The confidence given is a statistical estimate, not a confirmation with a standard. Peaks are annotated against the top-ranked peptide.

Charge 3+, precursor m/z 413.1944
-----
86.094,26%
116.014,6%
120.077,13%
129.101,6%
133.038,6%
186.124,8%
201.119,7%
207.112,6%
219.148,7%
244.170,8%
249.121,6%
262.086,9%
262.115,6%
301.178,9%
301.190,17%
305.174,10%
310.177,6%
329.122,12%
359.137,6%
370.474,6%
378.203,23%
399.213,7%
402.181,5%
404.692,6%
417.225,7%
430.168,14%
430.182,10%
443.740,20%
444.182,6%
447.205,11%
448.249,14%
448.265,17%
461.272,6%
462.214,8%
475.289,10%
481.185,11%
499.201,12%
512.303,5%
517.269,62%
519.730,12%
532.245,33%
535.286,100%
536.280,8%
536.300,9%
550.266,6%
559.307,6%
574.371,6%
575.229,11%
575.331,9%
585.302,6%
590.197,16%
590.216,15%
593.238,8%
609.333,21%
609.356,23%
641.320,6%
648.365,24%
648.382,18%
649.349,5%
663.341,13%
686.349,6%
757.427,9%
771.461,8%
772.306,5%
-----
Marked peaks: 86.094 imm(L/I), 129.101 y1-H2O+, 244.170 y2+, 262.086 b2+, 301.190 y3+, 359.137 b3+, 402.181 a4+, 430.182 b4+, 448.249 y4+, 517.269 y5-H2O+, 535.286 y5+, 590.197 b5+, 648.365 y6+, 772.306 b7-H2O+
Rank 1: C(+57.02)TPAC(+57.02)ISFGPK
Confidence: firm
Alternative assignments: -
PTMs: carbamidomethylation on C1 and carbamidomethylation on C5
Elemental formula: C53H84N14O16S2
Theoretical neutral mass: 1236.5631 Da
Error: -1.4 ppm
From protein: Heat shock 70 kDa protein 4 (HSPA4, P34932)
Neutral mass: 1236.561 Da
Order not fixed by the main ion series: C1-T2, P10-K11

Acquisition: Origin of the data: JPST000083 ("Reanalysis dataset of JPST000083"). The biological material was derived from Homo sapiens. Recorded for this sample: strain: 414C2 induced pluripotent stem cell line; material: cells. The enzyme used for digestion was trypsin. For these measurements the instrument was TripleTOF 5600.